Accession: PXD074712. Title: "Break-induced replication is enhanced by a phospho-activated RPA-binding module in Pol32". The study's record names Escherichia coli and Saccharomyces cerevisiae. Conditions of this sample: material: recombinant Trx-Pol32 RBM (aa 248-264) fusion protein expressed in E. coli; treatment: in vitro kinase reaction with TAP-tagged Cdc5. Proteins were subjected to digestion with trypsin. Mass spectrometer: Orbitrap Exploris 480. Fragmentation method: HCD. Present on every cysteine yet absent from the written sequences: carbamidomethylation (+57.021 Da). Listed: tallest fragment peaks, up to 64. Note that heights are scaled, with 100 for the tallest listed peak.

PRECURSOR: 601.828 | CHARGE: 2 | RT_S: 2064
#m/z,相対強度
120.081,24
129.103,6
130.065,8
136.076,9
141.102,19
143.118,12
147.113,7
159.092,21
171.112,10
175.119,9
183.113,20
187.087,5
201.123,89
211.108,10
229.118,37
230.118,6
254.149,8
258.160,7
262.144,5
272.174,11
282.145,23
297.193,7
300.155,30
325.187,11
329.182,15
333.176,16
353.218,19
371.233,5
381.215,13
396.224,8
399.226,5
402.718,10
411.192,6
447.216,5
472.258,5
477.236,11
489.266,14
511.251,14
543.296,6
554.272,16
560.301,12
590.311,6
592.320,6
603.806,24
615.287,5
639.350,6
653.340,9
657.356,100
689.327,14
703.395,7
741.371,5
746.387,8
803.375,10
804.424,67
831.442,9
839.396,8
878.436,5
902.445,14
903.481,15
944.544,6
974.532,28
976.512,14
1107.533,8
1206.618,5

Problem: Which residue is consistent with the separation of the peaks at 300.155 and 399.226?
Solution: Gap of 99.071 observed, consistent with residue mass 99.068 for valine (V).

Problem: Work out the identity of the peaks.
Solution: y1 147.113; y3 333.176; y5 489.266; y6 560.301; y7 657.356; y7++ 329.182; y8 804.424; y8++ 402.718; y10 974.532; b2 229.118; b3 300.155; b4 399.226; y1-H2O 129.103; y7-H2O 639.350; b2-H2O 211.108; b3-H2O 282.145; b4-H2O 381.215; a2 201.123; int. VA-CO 143.118; int. VA 171.112; int. PAGV 325.187; int. PAGVA 396.224; int. PAGVAD 511.251; immonium F 120.081

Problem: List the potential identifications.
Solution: EVAVFPAGVADK
Match confidence: 0.90
Not ruled out: none

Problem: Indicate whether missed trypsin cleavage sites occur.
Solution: Missed sites: 0.

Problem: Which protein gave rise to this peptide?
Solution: Glycine dehydrogenase (decarboxylating) (gcvP, Q8XD33, Escherichia coli), residues 918 to 929.

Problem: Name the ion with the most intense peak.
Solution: You are looking at y7 at m/z 657.356, which corresponds to the last 7 residues (PAGVADK), charge 1+.

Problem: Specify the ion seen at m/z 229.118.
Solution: Ion: b2. m/z: 229.118. Corresponds to the first 2 residues (EV), charge 1+.